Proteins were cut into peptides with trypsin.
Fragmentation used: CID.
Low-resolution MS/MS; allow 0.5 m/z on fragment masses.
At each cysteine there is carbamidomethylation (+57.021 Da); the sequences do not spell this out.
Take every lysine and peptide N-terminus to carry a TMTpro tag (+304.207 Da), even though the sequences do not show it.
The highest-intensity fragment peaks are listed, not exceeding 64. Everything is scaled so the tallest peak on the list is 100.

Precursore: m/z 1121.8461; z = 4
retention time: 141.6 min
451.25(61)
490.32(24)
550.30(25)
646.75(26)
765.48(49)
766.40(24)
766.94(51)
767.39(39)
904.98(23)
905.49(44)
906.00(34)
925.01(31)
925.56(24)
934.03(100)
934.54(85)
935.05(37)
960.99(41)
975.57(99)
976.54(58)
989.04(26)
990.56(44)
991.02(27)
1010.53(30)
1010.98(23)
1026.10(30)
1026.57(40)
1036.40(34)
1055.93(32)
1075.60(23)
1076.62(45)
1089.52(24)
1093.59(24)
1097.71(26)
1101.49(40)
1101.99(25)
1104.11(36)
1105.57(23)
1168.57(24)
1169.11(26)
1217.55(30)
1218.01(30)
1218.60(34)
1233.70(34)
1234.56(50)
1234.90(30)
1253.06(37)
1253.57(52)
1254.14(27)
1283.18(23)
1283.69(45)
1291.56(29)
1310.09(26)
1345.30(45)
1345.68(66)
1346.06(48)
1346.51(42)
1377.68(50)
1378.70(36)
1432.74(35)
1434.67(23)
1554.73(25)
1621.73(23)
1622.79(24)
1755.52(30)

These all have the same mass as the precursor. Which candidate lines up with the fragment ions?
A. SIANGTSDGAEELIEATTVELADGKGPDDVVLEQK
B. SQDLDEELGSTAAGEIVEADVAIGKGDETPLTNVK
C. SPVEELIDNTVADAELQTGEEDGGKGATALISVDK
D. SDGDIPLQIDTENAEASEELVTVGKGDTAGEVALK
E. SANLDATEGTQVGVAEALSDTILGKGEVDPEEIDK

B; SQDLDEELGSTAAGEIVEADVAIGKGDETPLTNVK.

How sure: 99%
Peaks accounted for:
y1 451.25
y2 550.30
y4 765.48
y4 isotope 766.40
y11++ 905.49
y12++ 934.03
y6 975.57
y6 isotope 976.54
y13++ 990.56
b17++ 1010.53
y14++ 1026.10
y25+++ 1036.40
y7 1076.62
a7 1093.59
b19-H2O++ 1101.49
y17++ 1169.11
b21++ 1218.01
b8 1234.56
b22++ 1253.57
y19++ 1283.18
b9 1291.56
b23++ 1310.09
y10 1377.68
y22++ 1432.74
b25++ 1554.73
b13 1621.73
b13 isotope 1622.79
b29++ 1755.52